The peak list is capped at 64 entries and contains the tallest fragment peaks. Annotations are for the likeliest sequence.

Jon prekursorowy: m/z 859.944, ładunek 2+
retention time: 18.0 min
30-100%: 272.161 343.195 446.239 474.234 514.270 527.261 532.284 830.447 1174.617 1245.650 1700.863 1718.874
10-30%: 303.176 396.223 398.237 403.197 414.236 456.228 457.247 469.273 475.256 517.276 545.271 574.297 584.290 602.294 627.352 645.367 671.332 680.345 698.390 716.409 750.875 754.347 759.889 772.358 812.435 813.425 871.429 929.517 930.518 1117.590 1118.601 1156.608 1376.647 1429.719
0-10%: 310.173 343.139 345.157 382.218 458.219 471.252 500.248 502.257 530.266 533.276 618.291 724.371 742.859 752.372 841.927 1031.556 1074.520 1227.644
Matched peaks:
303.18 y2
475.26 y4
532.28 y5
645.37 y6
716.41 y7
830.45 y8
929.52 y9
1117.59 y11
1174.62 y12
1245.65 y13
724.37 y15++
759.89 y16++
272.16 b3
343.20 b4
474.23 b5
545.27 b6
602.29 b7
1074.52 b12
457.25 y4-H2O
514.27 y5-H2O
627.35 y6-H2O
698.39 y7-H2O
812.44 y8-H2O
813.43 y8-NH3
1156.61 y12-H2O
1227.64 y13-H2O
680.35 y14-NH3++
1429.72 y15-H2O
750.88 y16-H2O++
456.23 b5-H2O
527.26 b6-H2O
584.29 b7-H2O
772.36 b9-H2O
871.43 b10-H2O
446.24 a5
517.28 a6
574.30 a7
1718.87 prec
345.16 internal AAMA
398.24 internal VNAL
930.52 y9 isotope
1118.60 y11 isotope
What it could be:
1. SLAAMAGSTVNALGTAQR, probability 99%
Cleavages seen: 13 of 17
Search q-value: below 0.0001
Precursor neutral mass: 1717.873 Da

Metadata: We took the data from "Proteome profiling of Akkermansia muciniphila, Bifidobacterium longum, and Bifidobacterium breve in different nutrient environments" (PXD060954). The sample originates from Akkermansia muciniphila ATCC BAA-835. Experimental condition: strain: ATCC BAA-835; treatment: monoculture; medium: BHI base medium; material: cell pellet; time: 24 h. Digestion: trypsin. Instrument = timsTOF Pro.